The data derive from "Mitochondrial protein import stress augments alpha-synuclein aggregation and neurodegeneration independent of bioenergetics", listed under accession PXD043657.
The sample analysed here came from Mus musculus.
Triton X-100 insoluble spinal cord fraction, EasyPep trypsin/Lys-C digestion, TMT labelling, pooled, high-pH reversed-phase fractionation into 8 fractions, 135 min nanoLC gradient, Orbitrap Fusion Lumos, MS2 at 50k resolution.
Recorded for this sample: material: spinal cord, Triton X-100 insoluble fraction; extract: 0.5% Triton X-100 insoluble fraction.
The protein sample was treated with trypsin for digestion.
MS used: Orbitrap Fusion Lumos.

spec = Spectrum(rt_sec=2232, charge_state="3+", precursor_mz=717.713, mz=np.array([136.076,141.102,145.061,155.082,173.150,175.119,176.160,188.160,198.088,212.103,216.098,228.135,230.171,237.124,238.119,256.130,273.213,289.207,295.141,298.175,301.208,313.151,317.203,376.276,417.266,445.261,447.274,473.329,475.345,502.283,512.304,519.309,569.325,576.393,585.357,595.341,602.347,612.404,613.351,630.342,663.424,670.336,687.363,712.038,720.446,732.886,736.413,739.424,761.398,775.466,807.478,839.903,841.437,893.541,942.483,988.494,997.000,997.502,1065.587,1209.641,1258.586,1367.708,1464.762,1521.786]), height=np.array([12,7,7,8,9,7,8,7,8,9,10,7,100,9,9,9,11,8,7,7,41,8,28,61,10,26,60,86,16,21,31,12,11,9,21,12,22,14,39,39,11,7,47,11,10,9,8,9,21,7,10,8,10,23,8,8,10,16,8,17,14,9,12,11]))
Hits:
  [TMT6plex]-SQGQGPGTGSGDTYRPK[TMT6plex], 0.99
Formula: C85[13C]8H149N25[15N]2O31
Monoisotopic mass: 2150.1122 Da
Matched intensity: 69%
Backbone bonds with an ion: 12 of 16
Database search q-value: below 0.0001
Source protein: C-Jun-amino-terminal kinase-interacting protein 1 (Mapk8ip1, Q9WVI9)
Position in protein: 139-155
Protein's organism: Mus musculus
Neutral mass: 2150.117 Da
Residues whose order the peaks leave open: G9-S10, G11-D12, T13-R15
Fragment matches:
230.171: cleaved tag
473.329: y2
376.276: y1
447.274: y5²⁺
687.363: b5
630.342: b4
317.203: b1
445.261: b2
893.541: y5
602.347: a4
761.398: y13²⁺
502.283: b3
1209.641: y9
612.404: y3-NH3
1258.586: b12
136.076: imm. Y
1464.762: y12
712.038: precursor-NH3³⁺
1521.786: y13
216.098: int(GTG)
417.266: a2
841.437: b7
256.130: int(PGT)
732.886: y12²⁺
1367.708: y11
238.119: int(PGT-H2O)
212.103: int(GPG)
289.207: a1
313.151: int(GPGT)
155.082: int(GP)
942.483: b8
198.088: int(GTG-H2O)
839.903: b15²⁺
1065.587: y7
670.336: b5-NH3
775.466: y4-NH3
145.061: int(GS)